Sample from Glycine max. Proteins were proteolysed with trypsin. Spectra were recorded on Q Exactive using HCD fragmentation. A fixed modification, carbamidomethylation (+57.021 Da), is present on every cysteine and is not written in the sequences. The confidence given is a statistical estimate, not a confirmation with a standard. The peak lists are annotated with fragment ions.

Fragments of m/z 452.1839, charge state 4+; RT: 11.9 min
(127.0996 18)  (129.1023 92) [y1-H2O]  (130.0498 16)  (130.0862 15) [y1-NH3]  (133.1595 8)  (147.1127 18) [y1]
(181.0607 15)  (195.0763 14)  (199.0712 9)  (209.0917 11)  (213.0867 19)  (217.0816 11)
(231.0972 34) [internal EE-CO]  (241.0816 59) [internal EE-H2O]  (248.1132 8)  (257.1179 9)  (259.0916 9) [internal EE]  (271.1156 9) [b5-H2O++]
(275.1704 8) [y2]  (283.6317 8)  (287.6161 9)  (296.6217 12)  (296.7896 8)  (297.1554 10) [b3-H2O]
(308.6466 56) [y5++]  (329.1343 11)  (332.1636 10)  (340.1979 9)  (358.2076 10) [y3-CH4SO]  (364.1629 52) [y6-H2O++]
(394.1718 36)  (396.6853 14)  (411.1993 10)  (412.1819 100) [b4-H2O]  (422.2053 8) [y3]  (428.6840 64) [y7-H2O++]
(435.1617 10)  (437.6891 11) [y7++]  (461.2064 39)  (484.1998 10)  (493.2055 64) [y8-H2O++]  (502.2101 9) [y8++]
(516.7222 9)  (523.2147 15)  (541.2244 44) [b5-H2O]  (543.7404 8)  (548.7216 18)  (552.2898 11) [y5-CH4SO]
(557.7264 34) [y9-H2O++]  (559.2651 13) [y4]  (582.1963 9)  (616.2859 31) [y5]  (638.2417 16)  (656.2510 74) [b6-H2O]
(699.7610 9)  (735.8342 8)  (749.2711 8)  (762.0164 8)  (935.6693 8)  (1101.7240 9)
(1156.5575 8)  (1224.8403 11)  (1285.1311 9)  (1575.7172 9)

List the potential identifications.
EGKDEDEEEEGHM(+15.99)QK
Confidence: 99%

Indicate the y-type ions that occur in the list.
y1, y2, y3, y4, y5, y7 and y8.

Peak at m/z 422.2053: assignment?
The peak at m/z 422.2053 belongs to y3, i.e. the last 3 residues (MQK), charge 1+.

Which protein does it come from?
2S seed storage albumin protein (P19594), residues 82 to 96 (not unique: other genes encoding it, 1).

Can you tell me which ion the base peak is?
That peak, m/z 412.1819, is b4-H2O: the first 4 residues (EGKD), charge 1+ after loss of water.